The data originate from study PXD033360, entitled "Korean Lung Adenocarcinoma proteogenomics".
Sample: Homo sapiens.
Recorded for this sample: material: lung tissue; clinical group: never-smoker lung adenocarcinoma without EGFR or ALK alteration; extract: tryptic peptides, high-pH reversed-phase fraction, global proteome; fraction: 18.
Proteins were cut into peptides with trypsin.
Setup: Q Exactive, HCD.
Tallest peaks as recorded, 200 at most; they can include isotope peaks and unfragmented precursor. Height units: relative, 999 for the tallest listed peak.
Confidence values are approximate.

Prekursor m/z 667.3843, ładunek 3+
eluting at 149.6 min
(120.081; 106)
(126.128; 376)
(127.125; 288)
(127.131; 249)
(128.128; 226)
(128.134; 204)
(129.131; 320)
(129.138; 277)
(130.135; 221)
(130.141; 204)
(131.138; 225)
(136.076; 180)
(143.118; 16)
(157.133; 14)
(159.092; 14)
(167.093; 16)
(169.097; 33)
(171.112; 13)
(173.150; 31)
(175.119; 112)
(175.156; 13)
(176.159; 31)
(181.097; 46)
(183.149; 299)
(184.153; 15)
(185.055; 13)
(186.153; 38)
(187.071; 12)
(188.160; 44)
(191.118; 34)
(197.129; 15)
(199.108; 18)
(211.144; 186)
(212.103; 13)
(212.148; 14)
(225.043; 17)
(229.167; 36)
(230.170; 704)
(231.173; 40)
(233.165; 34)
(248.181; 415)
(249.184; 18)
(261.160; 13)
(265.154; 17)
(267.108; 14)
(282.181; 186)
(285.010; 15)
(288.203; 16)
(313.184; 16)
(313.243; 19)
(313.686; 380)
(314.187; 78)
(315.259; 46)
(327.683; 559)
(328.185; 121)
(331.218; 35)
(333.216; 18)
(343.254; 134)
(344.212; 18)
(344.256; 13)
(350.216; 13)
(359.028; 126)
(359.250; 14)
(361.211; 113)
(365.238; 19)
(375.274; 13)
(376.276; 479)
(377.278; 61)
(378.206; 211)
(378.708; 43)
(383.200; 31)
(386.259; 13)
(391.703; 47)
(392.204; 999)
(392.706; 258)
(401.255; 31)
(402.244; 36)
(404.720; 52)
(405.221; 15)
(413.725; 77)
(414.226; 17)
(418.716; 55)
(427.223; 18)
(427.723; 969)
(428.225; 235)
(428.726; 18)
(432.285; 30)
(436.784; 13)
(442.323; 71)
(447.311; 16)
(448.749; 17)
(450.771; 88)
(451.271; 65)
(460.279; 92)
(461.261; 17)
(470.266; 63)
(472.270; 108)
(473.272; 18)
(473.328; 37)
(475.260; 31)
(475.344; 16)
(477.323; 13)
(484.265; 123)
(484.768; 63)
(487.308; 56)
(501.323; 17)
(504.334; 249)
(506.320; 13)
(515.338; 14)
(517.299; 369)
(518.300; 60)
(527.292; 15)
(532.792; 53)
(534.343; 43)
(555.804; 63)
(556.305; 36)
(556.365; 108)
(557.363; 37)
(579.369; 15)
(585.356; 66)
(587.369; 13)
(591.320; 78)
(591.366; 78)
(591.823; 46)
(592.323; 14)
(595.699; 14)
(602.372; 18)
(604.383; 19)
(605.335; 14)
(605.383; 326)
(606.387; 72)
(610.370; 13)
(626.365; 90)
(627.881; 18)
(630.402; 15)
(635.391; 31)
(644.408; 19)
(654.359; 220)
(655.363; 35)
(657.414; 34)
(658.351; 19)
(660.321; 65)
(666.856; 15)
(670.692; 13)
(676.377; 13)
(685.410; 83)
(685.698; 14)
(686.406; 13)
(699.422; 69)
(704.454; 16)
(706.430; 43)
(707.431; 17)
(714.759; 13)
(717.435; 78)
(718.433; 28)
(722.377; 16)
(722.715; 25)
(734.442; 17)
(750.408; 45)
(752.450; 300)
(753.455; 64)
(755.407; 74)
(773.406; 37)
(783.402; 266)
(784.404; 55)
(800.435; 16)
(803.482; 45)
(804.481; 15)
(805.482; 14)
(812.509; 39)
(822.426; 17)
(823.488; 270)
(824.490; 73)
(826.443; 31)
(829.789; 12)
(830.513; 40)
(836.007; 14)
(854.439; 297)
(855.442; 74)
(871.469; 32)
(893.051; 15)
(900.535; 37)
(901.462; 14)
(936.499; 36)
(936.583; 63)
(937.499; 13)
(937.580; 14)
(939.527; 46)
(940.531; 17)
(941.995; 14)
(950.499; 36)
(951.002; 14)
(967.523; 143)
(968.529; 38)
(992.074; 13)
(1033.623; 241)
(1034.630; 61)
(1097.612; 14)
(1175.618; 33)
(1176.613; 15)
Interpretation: (+229.16)-MVGHEALPLAFTQK(+229.16) (firm)
Formula: C86[13C]8H152N20[15N]2O23S; Mass error: -1.0 ppm; Share of listed intensity explained: 69%; Bonds covered: 13 of 13; Observed mass: 1999.131 Da
Ion assignments: 120.081 imm. F, 126.128 tag reporter, 127.125 tag reporter, 127.131 tag reporter, 128.128 tag reporter, 128.134 tag reporter, 129.131 tag reporter, 129.138 tag reporter, 130.135 tag reporter, 130.141 tag reporter, 131.138 tag reporter, 183.149 internal LP-CO, 184.153 internal LP-CO iso1, 211.144 internal LP, 212.148 internal LP iso1, 230.170 cleaved tag, 231.173 cleaved tag iso1, 267.108 internal HE, 282.181 internal ALP, 327.683 b4++, 328.185 b4++ iso1, 333.216 a1, 359.250 y1-NH3, 361.211 b1, 376.276 y1, 377.278 y1 iso1, 383.200 b5-H2O++, 392.204 b5++, 392.706 b5++ iso1, 418.716 b6-H2O++, 427.723 b6++, 428.225 b6++ iso1, 428.726 b6++ iso2, 432.285 a2, 460.279 b2, 475.260 b7-H2O++, 484.265 b7++, 484.768 b7++ iso1, 487.308 y2-NH3, 504.334 y2, 517.299 b3, 518.300 b3 iso1, 532.792 b8++, 587.369 y3-H2O, 605.383 y3, 606.387 y3 iso1, 626.365 a4, 654.359 b4, 655.363 b4 iso1, 658.351 internal PLAFTQ, 734.442 y4-H2O, 752.450 y4, 753.455 y4 iso1, 755.407 a5, 783.402 b5, 784.404 b5 iso1, 823.488 y5, 824.490 y5 iso1, 826.443 a6, 854.439 b6, 855.442 b6 iso1, 939.527 a7, 940.531 a7 iso1, 967.523 b7, 968.529 b7 iso1, 1033.623 y7, 1034.630 y7 iso1